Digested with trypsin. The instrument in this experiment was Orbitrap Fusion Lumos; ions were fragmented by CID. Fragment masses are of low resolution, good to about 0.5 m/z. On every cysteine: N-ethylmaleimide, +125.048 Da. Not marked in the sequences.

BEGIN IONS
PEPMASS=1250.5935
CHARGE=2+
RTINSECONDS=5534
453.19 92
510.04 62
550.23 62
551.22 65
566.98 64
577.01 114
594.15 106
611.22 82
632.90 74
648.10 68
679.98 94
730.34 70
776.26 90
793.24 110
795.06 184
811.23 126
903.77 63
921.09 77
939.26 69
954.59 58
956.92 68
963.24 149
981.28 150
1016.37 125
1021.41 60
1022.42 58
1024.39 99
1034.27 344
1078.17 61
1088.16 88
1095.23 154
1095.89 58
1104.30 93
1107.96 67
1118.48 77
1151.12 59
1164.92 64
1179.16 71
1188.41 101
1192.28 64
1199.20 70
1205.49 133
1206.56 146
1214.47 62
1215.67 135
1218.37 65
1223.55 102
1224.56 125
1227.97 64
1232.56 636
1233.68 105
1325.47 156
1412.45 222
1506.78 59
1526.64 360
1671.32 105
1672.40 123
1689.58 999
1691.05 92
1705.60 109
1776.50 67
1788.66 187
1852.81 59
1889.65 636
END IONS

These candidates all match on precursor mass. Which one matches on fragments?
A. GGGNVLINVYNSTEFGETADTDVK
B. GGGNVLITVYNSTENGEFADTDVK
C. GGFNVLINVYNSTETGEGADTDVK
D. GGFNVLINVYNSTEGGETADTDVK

Option: B; peptide: GGGNVLITVYNSTENGEFADTDVK.

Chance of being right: 99%
Matched peaks:
577.01,y5+
648.10,y6+
795.06,y7+
981.28,y9+
1095.23,y10+
1224.56,y11+
1325.47,y12+
1412.45,y13+
1526.64,y14+
1689.58,y15+
1788.66,y16+
1889.65,y17+
1107.96,y20++
1164.92,y21++
611.22,b7+
811.23,b9+
1705.60,b17+
1852.81,b18+
963.24,y9-H2O+
594.15,b7-NH3+
793.24,b9-H2O+